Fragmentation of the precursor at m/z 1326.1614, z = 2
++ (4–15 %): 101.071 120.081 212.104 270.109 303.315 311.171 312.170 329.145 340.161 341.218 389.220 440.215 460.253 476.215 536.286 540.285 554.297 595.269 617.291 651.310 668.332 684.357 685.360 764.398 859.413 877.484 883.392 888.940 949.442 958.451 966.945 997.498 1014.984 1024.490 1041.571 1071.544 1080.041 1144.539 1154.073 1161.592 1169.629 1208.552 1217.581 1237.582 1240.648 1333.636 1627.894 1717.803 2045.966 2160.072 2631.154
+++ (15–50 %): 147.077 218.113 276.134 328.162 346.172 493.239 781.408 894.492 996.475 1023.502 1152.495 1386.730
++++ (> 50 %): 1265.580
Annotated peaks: 101.071: Imm-Q, 120.081: Imm-F, 147.077: y1, 212.104: int. PGG, 218.113: y2, 270.109: b3, 276.134: int. FQ, 328.162: y3-18, 329.145: y3-17, 340.161: int. PGGQ, 341.218: int. NLL, 346.172: y3, 389.220: int. LFQ, 460.253: int. LFQA, 476.215: y4-17, 493.239: y4, 595.269: b6, 617.291: int. PEVYQ, 859.413: b16^2+, 958.451: b18-17^2+, 966.945: b18^2+, 1014.984: b19-17^2+, 1023.502: b19^2+, 1071.544: b20-17^2+, 1080.041: b20^2+, 1152.495: b10, 1217.581: b22^2+, 1237.582: a11, 1265.580: b11, 1386.730: y13, 1717.803: b16, 2045.966: b19
Proposed peptide: GPDPEVYQHEIPGGQLTNLLFQAQ
Reliability: very likely, 90%
Molecular formula: C119H179N31O38
Monoisotopic mass: 2650.3027 Da
Intensity explained: 62%
Backbone bonds with an ion: 11 of 23
Protein match: Pyruvate carboxylase (PYC2, A0A1D8PLY4)
Position in protein: 855-878
Taxon: Candida albicans

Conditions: The enzyme used for digestion was trypsin. The method of fragmentation was HCD.